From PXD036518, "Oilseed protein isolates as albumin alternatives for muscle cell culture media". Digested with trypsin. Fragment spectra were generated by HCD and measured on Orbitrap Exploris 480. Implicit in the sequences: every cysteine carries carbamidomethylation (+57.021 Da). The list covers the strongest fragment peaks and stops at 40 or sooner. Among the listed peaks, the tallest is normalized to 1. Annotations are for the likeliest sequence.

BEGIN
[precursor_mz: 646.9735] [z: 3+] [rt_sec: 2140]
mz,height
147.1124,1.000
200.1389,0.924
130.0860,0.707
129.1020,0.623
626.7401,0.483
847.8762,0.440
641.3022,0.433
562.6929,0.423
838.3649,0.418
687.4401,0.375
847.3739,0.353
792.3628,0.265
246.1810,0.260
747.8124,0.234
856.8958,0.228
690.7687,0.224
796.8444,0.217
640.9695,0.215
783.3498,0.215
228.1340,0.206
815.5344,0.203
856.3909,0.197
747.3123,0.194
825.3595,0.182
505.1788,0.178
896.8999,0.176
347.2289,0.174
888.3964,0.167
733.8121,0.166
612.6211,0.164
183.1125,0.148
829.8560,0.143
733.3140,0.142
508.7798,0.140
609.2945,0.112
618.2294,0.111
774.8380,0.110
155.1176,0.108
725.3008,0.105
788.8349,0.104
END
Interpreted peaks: 147.1124 = y1, 246.1810 = y2, 347.2289 = y3, 687.4401 = y7, 815.5344 = y8, 792.3628 = y15++, 856.3909 = y16++, 228.1340 = b2, 626.7401 = b11++, 690.7687 = b13++, 747.3123 = b14++, 796.8444 = b15++, 847.3739 = b16++, 896.8999 = b17++, 129.1020 = y1-H2O, 130.0860 = y1-NH3, 847.8762 = y16-NH3++, 618.2294 = b11-NH3++, 838.3649 = b16-H2O++, 888.3964 = b17-NH3++, 200.1389 = a2, 640.9695 = p-H2O+++, 641.3022 = p-NH3+++, 747.8124 = b14++ M+1, 856.8958 = y16++ M+1
Candidates:
1. NLQGENEGEDKGAIVTVK plus a calcium ion in place of two protons (+37.947 Da), site not determined (0.90)